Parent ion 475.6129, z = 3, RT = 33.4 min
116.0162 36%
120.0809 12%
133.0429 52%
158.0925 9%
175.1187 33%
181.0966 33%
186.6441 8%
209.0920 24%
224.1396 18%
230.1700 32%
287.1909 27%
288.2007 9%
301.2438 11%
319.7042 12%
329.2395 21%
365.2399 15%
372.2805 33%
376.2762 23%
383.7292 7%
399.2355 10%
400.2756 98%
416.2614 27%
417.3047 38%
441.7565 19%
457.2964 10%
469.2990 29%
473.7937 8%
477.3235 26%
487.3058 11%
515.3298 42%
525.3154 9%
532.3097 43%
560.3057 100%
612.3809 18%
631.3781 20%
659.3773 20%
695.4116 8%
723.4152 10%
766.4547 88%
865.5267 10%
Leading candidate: [TMT6plex]-GLC[Carbamidomethyl]VAT[Dehydrated]PVQLR
Assignment confidence: 90%
Mods: a TMT 6/10/11-plex tag on the N-terminus, carbamidomethylation on C3 and dehydration on T6 | Elemental formula: C60[13C]4H110N17[15N]O16S | Calculated monoisotopic mass: 1423.8172 Da | Mass error: -0.3 ppm | Bonds covered: 10 of 10 | Residues whose order the peaks leave open: none
Peaks accounted for:
* 560.3057 = b3
* 400.2756 = b2
* 766.4547 = y7
* 133.0429 = Imm-C(cam)
* 532.3097 = a3
* 515.3298 = y4
* 175.1187 = y1
* 372.2805 = a2
* 181.0966 = int T[Dehydrated]P
* 230.1700 = intact tag
* 416.2614 = y3
* 287.1909 = b1
* 631.3781 = a4
* 659.3773 = b4
* 612.3809 = y5
* 865.5267 = y8
* 399.2355 = y3-NH3
* 288.2007 = y2
* 158.0925 = y1-NH3
* 695.4116 = y6
* 383.7292 = y7++

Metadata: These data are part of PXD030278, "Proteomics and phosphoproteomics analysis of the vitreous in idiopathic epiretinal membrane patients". This sample is of Homo sapiens origin. Conditions of this sample: material: vitreous humor. Digestion enzyme: trypsin. Spectra were recorded on Orbitrap Exploris 480 using HCD fragmentation.